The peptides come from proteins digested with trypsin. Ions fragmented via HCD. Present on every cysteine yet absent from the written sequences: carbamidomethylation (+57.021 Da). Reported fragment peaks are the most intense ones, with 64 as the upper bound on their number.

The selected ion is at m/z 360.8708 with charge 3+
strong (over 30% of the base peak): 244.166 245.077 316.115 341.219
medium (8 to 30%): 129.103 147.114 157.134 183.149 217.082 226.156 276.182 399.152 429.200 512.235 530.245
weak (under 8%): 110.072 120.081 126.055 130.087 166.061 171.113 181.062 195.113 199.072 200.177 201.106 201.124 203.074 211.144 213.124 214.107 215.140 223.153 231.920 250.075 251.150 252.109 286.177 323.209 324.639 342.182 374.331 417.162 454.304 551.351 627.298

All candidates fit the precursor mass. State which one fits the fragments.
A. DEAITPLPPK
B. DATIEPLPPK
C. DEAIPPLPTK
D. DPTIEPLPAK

The answer is A, DEAITPLPPK. Ion matches (b and y): 12 for A, 9 for B, 4 for C and 1 for D.

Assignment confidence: very strong, 99%
Annotated peaks:
* 129.103 = y1-H2O
* 130.087 = y1-NH3
* 147.114 = y1
* 171.113 = y3++
* 183.149 = int(PL-CO)
* 195.113 = int(PP)
* 211.144 = int(PL)
* 215.140 = int(IT)
* 217.082 = a2
* 226.156 = y2-H2O
* 244.166 = y2
* 245.077 = b2
* 276.182 = y5++
* 286.177 = int(AIT)
* 316.115 = b3
* 323.209 = y3-H2O
* 341.219 = y3
* 429.200 = b4
* 454.304 = y4
* 512.235 = b5-H2O
* 530.245 = b5
* 551.351 = y5
* 627.298 = b6